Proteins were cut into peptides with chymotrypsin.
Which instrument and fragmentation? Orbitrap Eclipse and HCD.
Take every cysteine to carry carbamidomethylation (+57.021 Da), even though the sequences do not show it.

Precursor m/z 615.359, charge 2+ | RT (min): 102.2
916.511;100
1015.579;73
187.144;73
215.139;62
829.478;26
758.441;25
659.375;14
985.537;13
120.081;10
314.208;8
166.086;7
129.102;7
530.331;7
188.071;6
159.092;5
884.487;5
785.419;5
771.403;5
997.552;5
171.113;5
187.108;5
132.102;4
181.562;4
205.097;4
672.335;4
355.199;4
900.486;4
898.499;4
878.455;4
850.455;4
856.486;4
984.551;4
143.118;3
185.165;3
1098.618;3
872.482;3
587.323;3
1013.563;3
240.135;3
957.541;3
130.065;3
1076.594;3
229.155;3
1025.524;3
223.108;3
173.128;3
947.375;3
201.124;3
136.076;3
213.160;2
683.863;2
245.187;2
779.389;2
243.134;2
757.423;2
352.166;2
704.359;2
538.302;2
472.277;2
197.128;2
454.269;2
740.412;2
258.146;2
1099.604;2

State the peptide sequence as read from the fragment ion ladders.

Precursor (2+) at m/z 615.359: neutral mass 1228.703 Da.

Reading from the C-terminal end, the y series starts at water plus a proton (19.018):
y1 132.102: +113.084 = L/I
y2 245.187: +113.085 = L/I
y4 530.331: +285.144 = a gap consistent with E + R, or V + W
y5 659.375: +129.044 = E
y6 758.441: +99.066 = V
y7 829.478: +71.037 = A
y8 916.511: +87.033 = S
y9 1015.579: +99.068 = V
The last y ion falls 214.13 short of MH+, which corresponds to a gap consistent with L/I + T

b series, reading in from the N-terminus, initial value a proton (1.007):
b2 215.139: +214.132 = a gap consistent with L/I + T
b3 314.208: +99.069 = V
b5 472.277: +158.069 = a gap consistent with A + S, or G + T
b ion 856.486: +384.209 = an unread stretch
b ion 985.537: +129.051 = E
b ion 1098.618: +113.081 = L/I
Step from the last b ion to MH+ less water: 113.08 = L/I

The complement of y 530.331 lies 156.10 from b 856.486: R

The steps fix [214.132]VSAVERELL, where a mass stands for residues that they leave open. Read L as L or I.

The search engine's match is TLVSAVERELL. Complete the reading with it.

214.132 Da is TL, whose residues add up to 214.132.
Total: 1228.703 Da calculated, 1228.703 Da from the precursor.

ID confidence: 0.99
Matched peaks: y1 132.102; internal AV-CO 143.118; internal AV 171.113; internal LV-CO 185.165; internal VS 187.108; a2 187.144; b2-H2O 197.128; internal LV 213.160; b2 215.139; internal VSA-H2O 240.135; internal EL 243.134; y2 245.187; internal VSA 258.146; b3 314.208; b5-H2O 454.269; b5 472.277; y4 530.331; y5 659.375; y6 758.441; y7 829.478; b8 856.486; y8-H2O 898.499; y8 916.511; a9 957.541; b9 985.537; y9 1015.579; b10 1098.618